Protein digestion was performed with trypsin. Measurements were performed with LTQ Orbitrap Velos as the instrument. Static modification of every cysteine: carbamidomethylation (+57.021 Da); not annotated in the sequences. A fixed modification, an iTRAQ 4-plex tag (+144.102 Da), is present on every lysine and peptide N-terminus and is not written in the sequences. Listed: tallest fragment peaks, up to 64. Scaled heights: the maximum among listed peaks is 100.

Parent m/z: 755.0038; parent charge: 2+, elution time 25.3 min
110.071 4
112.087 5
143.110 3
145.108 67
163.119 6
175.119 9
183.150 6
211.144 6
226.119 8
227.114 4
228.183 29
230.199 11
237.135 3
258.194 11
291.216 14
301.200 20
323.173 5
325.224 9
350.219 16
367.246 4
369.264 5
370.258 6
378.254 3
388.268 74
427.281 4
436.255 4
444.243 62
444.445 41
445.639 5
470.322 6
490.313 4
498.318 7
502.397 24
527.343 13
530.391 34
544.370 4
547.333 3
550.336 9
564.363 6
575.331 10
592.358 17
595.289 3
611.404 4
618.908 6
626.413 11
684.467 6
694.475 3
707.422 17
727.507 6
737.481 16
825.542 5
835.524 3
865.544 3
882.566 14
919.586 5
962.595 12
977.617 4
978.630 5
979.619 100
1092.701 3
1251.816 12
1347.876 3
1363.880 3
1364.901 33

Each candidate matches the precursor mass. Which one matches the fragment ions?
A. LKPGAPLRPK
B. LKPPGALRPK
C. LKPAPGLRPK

Candidate A.

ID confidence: near certain
Assignments: 112.087: immonium R-NH3, 145.108: cleaved tag, 183.150: internal-PL-CO, 211.144: internal-PL, 226.119: internal-PGA, 230.199: a1, 258.194: b1, 291.216: y1, 323.173: internal-PGAP, 367.246: internal-PLR, 370.258: y2-H2O, 378.254: b5++, 388.268: y2, 427.281: internal-KPG, 436.255: internal-PGAPL, 490.313: y8++, 498.318: internal-KPGA, 502.397: a2, 527.343: y3-NH3, 530.391: b2, 544.370: y3, 592.358: internal-PGAPLR, 626.413: y9++, 684.467: b4, 825.542: y6, 835.524: b6-NH3, 865.544: y7-NH3, 882.566: y7, 962.595: y8-NH3, 979.619: y8, 1251.816: y9